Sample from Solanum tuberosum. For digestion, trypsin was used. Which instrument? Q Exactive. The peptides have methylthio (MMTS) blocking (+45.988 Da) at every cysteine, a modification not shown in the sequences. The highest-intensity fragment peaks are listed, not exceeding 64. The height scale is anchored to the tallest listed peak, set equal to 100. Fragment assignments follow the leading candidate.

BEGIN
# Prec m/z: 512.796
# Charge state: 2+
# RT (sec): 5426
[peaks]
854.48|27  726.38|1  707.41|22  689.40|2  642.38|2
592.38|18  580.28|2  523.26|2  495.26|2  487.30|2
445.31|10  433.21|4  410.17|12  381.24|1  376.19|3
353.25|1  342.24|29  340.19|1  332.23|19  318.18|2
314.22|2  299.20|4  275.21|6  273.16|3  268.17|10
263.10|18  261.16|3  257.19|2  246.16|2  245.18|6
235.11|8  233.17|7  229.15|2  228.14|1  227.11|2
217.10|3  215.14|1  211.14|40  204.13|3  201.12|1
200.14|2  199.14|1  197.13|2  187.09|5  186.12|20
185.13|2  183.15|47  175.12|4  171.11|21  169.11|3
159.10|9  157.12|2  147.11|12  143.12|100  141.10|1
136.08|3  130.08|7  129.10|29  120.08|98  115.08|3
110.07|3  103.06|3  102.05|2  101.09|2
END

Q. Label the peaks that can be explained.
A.
  147.11 y1
  275.21 y2
  332.23 y3
  445.31 y4
  592.38 y5
  707.41 y6
  854.48 y7
  171.11 b2
  318.18 b3
  433.21 b4
  580.28 b5
  129.10 y1-H2O
  314.22 y3-H2O
  689.40 y6-H2O
  143.12 a2
  186.12 internal GK
  233.17 internal LF-CO
  235.11 internal FD-CO
  261.16 internal LF
  263.10 internal FD
  376.19 internal LFD
  410.17 internal FDF
  523.26 internal LFDF
  120.08 imm(F)

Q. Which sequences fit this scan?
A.
- GLFDFIGKK [0.99]

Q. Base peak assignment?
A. m/z 143.12 = a2; the first 2 residues (GL), charge 1+, minus CO.